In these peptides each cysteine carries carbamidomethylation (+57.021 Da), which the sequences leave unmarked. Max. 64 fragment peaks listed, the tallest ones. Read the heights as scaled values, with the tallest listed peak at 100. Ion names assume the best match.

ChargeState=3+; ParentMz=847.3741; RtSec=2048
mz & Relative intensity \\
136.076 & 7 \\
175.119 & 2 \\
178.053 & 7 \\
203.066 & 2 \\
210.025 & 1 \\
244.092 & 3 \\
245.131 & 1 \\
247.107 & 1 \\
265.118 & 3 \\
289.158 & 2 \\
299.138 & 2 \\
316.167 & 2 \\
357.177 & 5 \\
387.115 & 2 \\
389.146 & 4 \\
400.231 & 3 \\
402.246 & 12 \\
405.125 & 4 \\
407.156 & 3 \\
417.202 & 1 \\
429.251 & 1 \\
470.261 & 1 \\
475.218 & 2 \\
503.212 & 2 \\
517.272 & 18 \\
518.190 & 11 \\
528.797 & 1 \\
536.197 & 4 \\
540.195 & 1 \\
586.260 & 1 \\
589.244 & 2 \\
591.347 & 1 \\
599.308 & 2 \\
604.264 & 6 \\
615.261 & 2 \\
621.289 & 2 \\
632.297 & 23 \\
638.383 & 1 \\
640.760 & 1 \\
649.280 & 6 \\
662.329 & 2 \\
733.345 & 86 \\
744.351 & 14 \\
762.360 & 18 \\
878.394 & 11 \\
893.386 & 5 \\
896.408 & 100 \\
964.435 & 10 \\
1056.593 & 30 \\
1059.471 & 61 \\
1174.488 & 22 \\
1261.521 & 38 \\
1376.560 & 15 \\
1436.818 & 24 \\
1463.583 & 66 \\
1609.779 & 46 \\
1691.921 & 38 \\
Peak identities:
* 175.119 = y1
* 289.158 = y2
* 402.246 = y3
* 517.272 = y4
* 632.297 = y5
* 733.345 = y6
* 896.408 = y7
* 1059.471 = y8
* 1174.488 = y9
* 1261.521 = y10
* 1376.560 = y11
* 1463.583 = y12
* 407.156 = b3
* 536.197 = b4
* 649.280 = b5
* 762.360 = b6
* 964.435 = b8
* 615.261 = y5-NH3
* 878.394 = y7-H2O
* 389.146 = b3-H2O
* 518.190 = b4-H2O
* 744.351 = b6-H2O
* 265.118 = a2
* 621.289 = a5
* 203.066 = int(SD)
* 244.092 = int(NE)
* 245.131 = int(LM)
* 316.167 = int(LMA)
* 357.177 = int(NEL)
* 405.125 = int(SDSD)
* 429.251 = int(LLMA)
* 470.261 = int(NELL)
* 136.076 = immonium Y
Best candidate: EYNELLMAISDSDYYTDDINR
Certainty: confident
Modifications: none | Chemical formula: C109H162N26O42S | Precursor mass error: -2.2 ppm | Bonds covered: 17 of 20 | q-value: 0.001 | From protein: Exostosin-2 (EXT2, Q93063) | Protein positions: 129-149 | Taxon: Homo sapiens | Order taken from the database: E1-N3, M7-A8

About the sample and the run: Taxon: Homo sapiens. The sample: strain: FreeStyle 293-F; material: purified recombinant protein complex (EXT1-EXT2); genotype: co-expression of N-terminally truncated EXT1 and EXT2 (His-tagged, secreted); extract: in-gel trypsin digest. Digestion of the proteins employed trypsin. Instrument | Q Exactive.